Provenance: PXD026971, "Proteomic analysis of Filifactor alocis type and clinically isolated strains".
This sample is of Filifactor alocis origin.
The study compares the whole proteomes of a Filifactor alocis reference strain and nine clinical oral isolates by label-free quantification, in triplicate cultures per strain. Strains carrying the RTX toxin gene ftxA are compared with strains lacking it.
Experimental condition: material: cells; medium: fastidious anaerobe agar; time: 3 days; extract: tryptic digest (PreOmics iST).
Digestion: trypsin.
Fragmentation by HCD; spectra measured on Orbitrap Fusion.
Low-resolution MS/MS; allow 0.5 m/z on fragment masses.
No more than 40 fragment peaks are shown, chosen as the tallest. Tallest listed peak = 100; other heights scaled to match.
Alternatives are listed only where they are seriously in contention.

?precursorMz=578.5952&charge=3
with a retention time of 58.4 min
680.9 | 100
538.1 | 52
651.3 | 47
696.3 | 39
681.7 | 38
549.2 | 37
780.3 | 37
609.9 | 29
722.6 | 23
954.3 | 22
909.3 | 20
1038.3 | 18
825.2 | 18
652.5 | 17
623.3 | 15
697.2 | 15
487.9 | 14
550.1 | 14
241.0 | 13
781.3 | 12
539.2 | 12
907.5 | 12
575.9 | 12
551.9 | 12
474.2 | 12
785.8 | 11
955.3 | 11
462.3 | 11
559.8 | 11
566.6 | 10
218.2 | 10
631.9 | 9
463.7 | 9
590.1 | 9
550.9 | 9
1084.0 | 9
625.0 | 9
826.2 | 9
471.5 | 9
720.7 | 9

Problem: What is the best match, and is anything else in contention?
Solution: {"RMSYLEEEFSDEAK": "99%"}

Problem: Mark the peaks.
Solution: 218.2 [y2]; 462.3 [y4]; 538.1 [b4]; 539.2 [b4 isotope]; 549.2 [y5]; 550.1 [y5 isotope]; 623.3 [a5]; 651.3 [b5]; 696.3 [y6]; 697.2 [y6 isotope]; 780.3 [b6]; 781.3 [b6 isotope]; 785.8 [b13-17^2+ or b13-18^2+]; 825.2 [y7]; 826.2 [y7 isotope]; 909.3 [b7]; 954.3 [y8]; 955.3 [y8 isotope]; 1038.3 [b8]

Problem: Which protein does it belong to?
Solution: Copper amine oxidase-like N-terminal domain-containing protein (HMPREF0389_01489, D6GTQ0), residues 218 to 231.

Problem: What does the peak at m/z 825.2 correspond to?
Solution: The ion observed at m/z 825.2 is y7. It represents the last 7 residues (EFSDEAK), charge 1+.

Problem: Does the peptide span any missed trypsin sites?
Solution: 1, after R1.